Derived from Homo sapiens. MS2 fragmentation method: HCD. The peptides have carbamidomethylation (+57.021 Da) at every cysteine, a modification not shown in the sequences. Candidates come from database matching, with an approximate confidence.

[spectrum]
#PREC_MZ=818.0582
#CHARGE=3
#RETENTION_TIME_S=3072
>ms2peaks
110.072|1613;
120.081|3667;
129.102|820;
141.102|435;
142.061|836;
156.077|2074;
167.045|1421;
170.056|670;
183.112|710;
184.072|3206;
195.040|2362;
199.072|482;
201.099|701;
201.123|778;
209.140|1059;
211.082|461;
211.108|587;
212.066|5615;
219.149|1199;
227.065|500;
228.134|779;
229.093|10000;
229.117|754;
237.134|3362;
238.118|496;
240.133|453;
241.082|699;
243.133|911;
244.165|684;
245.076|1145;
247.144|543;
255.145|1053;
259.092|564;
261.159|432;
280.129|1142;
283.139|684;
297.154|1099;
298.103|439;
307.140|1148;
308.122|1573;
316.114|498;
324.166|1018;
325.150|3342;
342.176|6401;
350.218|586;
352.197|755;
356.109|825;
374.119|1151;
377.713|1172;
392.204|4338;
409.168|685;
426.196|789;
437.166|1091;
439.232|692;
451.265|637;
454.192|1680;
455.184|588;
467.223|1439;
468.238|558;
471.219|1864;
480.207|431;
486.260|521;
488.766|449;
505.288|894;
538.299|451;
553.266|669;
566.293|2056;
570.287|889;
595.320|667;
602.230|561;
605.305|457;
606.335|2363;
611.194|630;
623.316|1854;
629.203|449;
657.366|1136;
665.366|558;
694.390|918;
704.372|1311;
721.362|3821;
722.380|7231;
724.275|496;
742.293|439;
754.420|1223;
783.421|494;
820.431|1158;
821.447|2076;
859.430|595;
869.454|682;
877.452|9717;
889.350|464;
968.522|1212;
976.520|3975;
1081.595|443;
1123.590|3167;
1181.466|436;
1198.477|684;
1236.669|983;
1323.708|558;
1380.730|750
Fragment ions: 110.07 is imm(H), 120.08 is imm(F), 156.08 is y1, 183.11 is int(SL-18), 201.10 is a2, 201.12 is int(SL), 211.08 is b2-18, 211.11 is int(EV-18), 212.07 is b2-17, 219.15 is int(FV-28), 227.07 is int(ED-18), 228.13 is int(NL), 229.09 is b2, 229.12 is int(EV), 237.13 is y2-18, 241.08 is int(EE-18), 243.13 is int(LE), 245.08 is int(ED), 247.14 is int(FV), 255.15 is y2, 259.09 is int(EE), 261.16 is int(LF), 298.10 is int(EEG-18), 316.11 is int(EEG), 324.17 is b3-18, 325.15 is b3-17, 342.18 is b3, 350.22 is int(IHV), 352.20 is int(TIH), 356.11 is int(EDE-18), 374.12 is int(EDE), 392.20 is y3, 439.23 is y8^2+, 451.27 is int(TIHV), 454.19 is b4-17, 467.22 is int(DTIH), 471.22 is b4, 488.77 is y9^2+, 505.29 is y4, 553.27 is b5-17, 570.29 is b5, 606.34 is y5, 721.36 is y6, 820.43 is y7, 877.45 is y8, 976.52 is y9, 1123.59 is y10, 1198.48 is b11-18, 1236.67 is y11, 1323.71 is y12, 1380.73 is y13
Suggested sequence: NNLEVEDEEGSLFVGVDTIHVH
Assignment confidence: very high, 99%
Formula: C106H162N28O39
Calculated monoisotopic mass: 2451.1554 Da
Precursor mass error: -1.1 ppm
Share of listed intensity explained: 65%
Bonds covered: 17 of 21
Organism: Homo sapiens
Precursor neutral mass: 2451.153 Da